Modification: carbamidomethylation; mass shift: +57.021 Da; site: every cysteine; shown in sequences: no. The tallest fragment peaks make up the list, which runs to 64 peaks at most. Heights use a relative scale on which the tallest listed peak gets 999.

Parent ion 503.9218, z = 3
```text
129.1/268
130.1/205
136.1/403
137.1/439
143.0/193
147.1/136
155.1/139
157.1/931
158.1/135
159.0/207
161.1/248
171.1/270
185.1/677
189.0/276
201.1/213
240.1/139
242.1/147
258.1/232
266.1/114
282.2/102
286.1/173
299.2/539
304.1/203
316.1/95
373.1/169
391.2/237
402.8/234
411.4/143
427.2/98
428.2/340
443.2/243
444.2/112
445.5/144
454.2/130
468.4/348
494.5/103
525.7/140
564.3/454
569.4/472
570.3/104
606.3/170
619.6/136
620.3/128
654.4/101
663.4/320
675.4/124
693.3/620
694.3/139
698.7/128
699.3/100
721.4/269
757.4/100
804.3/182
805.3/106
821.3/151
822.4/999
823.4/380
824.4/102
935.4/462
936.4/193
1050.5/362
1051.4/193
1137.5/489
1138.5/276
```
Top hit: LASTSDIEEK(+8)ENR(+10) [confident]
Modifications: a heavy SILAC label on K10 and a heavy SILAC label on R13
Formula: C48[13C]12H102N12[15N]6O26
Monoisotopic mass: 1508.7437 Da
Bonds covered: 10 of 12
Organism: Homo sapiens
Residues whose order the peaks leave open: A2-S3, N12-R13
Fragment ions:
```text
129.1/268 [n/a]
130.1/205 [n/a]
136.1/403 [n/a]
137.1/439 [n/a]
143.0/193 [n/a]
147.1/136 [n/a]
155.1/139 [n/a]
157.1/931 [a2+]
158.1/135 [n/a]
159.0/207 [n/a]
161.1/248 [n/a]
171.1/270 [n/a]
185.1/677 [y1+ or b2+]
189.0/276 [n/a]
201.1/213 [n/a]
240.1/139 [n/a]
242.1/147 [n/a]
258.1/232 [n/a]
266.1/114 [n/a]
282.2/102 [n/a]
286.1/173 [n/a]
299.2/539 [y2+]
304.1/203 [n/a]
316.1/95 [n/a]
373.1/169 [b4+]
391.2/237 [n/a]
402.8/234 [n/a]
411.4/143 [n/a]
427.2/98 [n/a]
428.2/340 [y3+]
443.2/243 [n/a]
444.2/112 [n/a]
445.5/144 [n/a]
454.2/130 [n/a]
468.4/348 [y7++]
494.5/103 [n/a]
525.7/140 [y8++]
564.3/454 [y4+]
569.4/472 [y9++]
570.3/104 [n/a]
606.3/170 [b11++]
619.6/136 [y10++]
620.3/128 [n/a]
654.4/101 [b12-H2O++ or y11-H2O++]
663.4/320 [y11++ or b12++]
675.4/124 [y5-H2O+]
693.3/620 [y5+]
694.3/139 [y5+ 13C]
698.7/128 [y12++]
699.3/100 [n/a]
721.4/269 [n/a]
757.4/100 [n/a]
804.3/182 [y6-H2O+]
805.3/106 [y6-H2O+ 13C]
821.3/151 [n/a]
822.4/999 [y6+]
823.4/380 [y6+ 13C]
824.4/102 [n/a]
935.4/462 [y7+]
936.4/193 [y7+ 13C]
1050.5/362 [y8+]
1051.4/193 [y8+ 13C]
1137.5/489 [y9+]
1138.5/276 [y9+ 13C]
```

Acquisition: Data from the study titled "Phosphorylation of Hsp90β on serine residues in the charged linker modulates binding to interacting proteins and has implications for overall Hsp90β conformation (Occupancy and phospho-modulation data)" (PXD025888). The sample analysed here came from Homo sapiens. Instrument: Orbitrap Fusion. Fragment m/z values are accurate only to about 0.5.